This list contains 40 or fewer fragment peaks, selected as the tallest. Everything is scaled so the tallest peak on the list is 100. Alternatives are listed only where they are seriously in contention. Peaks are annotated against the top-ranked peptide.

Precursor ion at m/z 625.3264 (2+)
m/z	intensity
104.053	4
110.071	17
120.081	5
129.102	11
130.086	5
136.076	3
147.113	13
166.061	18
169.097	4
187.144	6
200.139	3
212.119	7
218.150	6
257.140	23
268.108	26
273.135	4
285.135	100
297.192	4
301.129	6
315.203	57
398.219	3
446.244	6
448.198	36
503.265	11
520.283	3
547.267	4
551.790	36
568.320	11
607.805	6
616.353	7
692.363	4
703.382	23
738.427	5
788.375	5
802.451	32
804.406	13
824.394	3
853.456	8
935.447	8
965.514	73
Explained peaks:
- imm(M), 104.053
- imm(H), 110.071
- imm(F), 120.081
- y1-H2O, 129.102
- y1-NH3, 130.086
- imm(Y), 136.076
- y1, 147.113
- int. PA, 169.097
- y2-H2O, 200.139
- y2, 218.150
- a2, 257.140
- int. HY-CO, 273.135
- b2, 285.135
- y3-H2O, 297.192
- int. HY, 301.129
- y3, 315.203
- y4, 446.244
- b3, 448.198
- y5, 503.265
- b4, 547.267
- y10²⁺, 551.790
- y6, 616.353
- y7, 703.382
- y8, 802.451
- b7, 804.406
- b8, 935.447
- y9, 965.514
Sequence: FHYVSLGMPAK 0.99
PTMs: none | Monoisotopic mass: 1248.6325 Da | Precursor error: +4.6 ppm | Backbone bonds with an ion: 10 of 10 | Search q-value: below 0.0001 | Precursor neutral mass: 1248.638 Da | Residues the ladder does not order: none
Probable second peptide in the scan: FHLDGIPPAQR (2+, m/z 625.84): b3 398.219, y5 568.320, y7 738.427, y8 853.456

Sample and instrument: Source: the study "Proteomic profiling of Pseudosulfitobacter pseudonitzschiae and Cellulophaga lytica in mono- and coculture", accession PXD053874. The study's record names Cellulophaga lytica and Pseudosulfitobacter pseudonitzschiae. Conditions of this sample: material: cells from agar colonies; medium: RMAR agar (1.2% agar). Proteolysis was carried out with trypsin. For these measurements the instrument was Orbitrap Exploris 480 and fragmentation was done by HCD.